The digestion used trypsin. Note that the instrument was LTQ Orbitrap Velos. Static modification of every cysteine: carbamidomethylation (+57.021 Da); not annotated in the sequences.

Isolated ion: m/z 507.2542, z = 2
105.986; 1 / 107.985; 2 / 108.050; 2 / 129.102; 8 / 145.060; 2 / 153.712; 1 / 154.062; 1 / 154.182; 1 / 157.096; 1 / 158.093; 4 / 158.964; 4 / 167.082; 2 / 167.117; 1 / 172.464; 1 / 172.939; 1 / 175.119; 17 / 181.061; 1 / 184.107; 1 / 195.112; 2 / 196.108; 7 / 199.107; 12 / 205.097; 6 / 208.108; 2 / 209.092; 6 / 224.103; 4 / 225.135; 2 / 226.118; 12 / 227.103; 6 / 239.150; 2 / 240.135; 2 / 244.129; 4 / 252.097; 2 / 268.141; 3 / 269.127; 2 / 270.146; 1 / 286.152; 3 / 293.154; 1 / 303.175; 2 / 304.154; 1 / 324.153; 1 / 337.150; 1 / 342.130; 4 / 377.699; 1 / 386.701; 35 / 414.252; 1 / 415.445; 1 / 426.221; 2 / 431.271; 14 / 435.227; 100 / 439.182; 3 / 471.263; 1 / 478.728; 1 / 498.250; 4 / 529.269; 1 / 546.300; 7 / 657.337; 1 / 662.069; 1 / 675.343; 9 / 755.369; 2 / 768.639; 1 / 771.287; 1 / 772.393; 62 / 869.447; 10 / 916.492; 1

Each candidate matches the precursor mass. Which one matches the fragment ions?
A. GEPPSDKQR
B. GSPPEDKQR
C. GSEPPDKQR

Answer: B
b and y ions with a match: 4 for A, 10 for B and 7 for C.

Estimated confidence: almost certain
Peak identities:
175.119,y1
303.175,y2
431.271,y3
546.300,y4
675.343,y5
772.393,y6
386.701,y6 2+
869.447,y7
435.227,y7 2+
145.060,b2
158.093,y1-NH3
286.152,y2-NH3
529.269,y4-NH3
657.337,y5-H2O
755.369,y6-NH3
377.699,y6-H2O 2+
426.221,y7-H2O 2+
224.103,b3-H2O
498.250,prec-H2O 2+
167.117,internal PP-CO
195.112,internal PP
199.107,internal PE-CO
209.092,internal PE-H2O
227.103,internal PE
244.129,internal DK
324.153,internal PPE
342.130,internal PED
439.182,internal PPED